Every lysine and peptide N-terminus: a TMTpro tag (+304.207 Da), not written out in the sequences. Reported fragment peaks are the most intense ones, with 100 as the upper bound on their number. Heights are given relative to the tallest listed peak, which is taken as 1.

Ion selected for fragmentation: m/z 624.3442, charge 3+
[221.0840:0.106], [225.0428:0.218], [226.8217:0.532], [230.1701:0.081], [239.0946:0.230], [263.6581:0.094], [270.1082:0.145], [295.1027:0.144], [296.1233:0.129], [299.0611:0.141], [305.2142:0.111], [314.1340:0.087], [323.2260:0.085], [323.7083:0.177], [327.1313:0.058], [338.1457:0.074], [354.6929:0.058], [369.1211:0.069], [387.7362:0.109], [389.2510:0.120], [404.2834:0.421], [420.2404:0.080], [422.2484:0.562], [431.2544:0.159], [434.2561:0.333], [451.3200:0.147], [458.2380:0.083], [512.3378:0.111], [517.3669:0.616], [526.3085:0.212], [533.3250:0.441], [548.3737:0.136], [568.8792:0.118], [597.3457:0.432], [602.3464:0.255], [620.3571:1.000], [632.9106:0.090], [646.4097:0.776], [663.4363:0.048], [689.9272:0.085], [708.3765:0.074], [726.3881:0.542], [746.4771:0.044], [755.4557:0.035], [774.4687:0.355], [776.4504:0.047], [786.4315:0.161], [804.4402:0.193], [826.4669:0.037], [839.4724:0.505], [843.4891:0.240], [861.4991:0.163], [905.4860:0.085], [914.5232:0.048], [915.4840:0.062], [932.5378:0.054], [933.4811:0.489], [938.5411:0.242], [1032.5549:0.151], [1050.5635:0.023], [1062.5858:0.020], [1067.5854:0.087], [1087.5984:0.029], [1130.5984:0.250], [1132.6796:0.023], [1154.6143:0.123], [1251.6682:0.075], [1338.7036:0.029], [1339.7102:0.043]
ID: EVSPSEVLEAHITR
Probability correct: 0.99
Formula: C75[13C]7H136N20[15N]2O27
Cleavages seen: 11 of 13
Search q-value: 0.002
Neutral mass: 1870.011 Da
Peaks accounted for:
y3: 389.25
y4: 526.31
y4++: 263.66
y5: 597.35
y6: 726.39
y7: 839.47
y7++: 420.24
y8: 938.54
y9: 1067.59
y10: 1154.61
y11: 1251.67
y12: 1338.70
b1: 434.26
b2: 533.33
b3: 620.36
b5: 804.44
b6: 933.48
b7: 1032.55
y6-H2O: 708.38
y6-H2O++: 354.69
y9-NH3: 1050.56
b3-H2O: 602.35
b5-H2O: 786.43
a5: 776.45
a6: 905.49
int PSE-H2O: 296.12
int PSE: 314.13
int EAH: 338.15
cleaved tag: 305.21
y12 iso1: 1339.71

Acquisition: Sample: Bdellovibrio bacteriovorus HD100. Conditions of this sample: strain: HD100 and K-12 MG1655; material: cell pellet; genotype: wild type; medium: Ca/HEPES buffer. The digesting enzyme was trypsin. Measured on Orbitrap Fusion Lumos.